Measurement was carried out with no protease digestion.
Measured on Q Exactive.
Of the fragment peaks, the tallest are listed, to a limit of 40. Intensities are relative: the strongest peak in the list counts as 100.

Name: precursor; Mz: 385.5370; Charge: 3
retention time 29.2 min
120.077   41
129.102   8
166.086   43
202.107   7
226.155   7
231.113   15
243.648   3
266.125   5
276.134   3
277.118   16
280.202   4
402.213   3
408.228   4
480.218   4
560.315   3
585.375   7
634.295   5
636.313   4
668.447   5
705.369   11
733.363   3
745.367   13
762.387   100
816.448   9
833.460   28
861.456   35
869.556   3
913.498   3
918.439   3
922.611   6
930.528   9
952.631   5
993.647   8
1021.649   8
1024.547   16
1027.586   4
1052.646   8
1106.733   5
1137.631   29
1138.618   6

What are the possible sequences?
KPHQVDGVQF (confident, 99%)

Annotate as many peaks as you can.
b7 = 762.387; y1 = 166.086; b8 = 861.456; a8 = 833.460; y2-NH3 = 277.118; b7-NH3 = 745.367; b6 = 705.369; b2 = 226.155; int. HQ = 266.125; int. PHQVDG = 634.295; int. HQVD = 480.218; y2-H2O = 276.134

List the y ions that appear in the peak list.
y1.

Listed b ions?
b2, b6, b7 and b8.

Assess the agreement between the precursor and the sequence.
The calculated m/z equals 385.5366; accordingly, the error equals +1.0 ppm.

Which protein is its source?
Transcriptional regulator ATRX (ATRX, P46100), residues 1561 to 1570.